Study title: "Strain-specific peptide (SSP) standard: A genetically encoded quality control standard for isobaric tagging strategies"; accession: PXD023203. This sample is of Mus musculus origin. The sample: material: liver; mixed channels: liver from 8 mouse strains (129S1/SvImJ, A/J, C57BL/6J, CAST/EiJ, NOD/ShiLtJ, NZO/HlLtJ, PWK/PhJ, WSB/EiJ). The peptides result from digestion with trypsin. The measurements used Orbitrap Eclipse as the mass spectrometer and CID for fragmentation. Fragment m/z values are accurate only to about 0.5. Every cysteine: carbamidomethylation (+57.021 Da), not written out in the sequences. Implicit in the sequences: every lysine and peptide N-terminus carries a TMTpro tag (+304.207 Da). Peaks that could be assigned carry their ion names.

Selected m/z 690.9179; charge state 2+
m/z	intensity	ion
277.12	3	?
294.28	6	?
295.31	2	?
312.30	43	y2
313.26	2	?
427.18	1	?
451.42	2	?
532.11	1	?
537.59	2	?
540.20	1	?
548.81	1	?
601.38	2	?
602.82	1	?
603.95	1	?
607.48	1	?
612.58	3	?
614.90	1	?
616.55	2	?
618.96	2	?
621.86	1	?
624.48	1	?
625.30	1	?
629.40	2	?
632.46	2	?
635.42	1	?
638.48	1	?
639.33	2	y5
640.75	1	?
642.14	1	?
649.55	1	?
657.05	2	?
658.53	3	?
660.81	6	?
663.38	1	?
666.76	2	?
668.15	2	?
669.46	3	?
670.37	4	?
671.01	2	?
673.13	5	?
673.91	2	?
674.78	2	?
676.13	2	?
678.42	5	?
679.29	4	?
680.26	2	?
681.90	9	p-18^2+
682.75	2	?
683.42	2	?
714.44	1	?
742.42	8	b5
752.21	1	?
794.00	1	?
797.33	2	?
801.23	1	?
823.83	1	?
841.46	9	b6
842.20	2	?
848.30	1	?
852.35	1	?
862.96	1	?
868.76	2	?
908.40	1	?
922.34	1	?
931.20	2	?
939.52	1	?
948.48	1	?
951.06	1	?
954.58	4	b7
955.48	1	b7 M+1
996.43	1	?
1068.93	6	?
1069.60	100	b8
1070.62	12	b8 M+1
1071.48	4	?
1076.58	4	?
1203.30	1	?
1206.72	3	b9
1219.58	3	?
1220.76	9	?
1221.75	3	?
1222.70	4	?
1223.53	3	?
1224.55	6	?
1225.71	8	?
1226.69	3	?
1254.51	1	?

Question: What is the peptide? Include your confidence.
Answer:
* PGGLLVIDHR (0.99)

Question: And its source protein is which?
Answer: Glycine N-methyltransferase (Gnmt, Q9QXF8), residues 167 to 176.

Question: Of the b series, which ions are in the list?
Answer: b5, b6, b7, b8 and b9.

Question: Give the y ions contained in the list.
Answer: y2 and y5.

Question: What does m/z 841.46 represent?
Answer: m/z 841.46 is assigned as b6, that is, the first 6 residues (PGGLLV), charge 1+.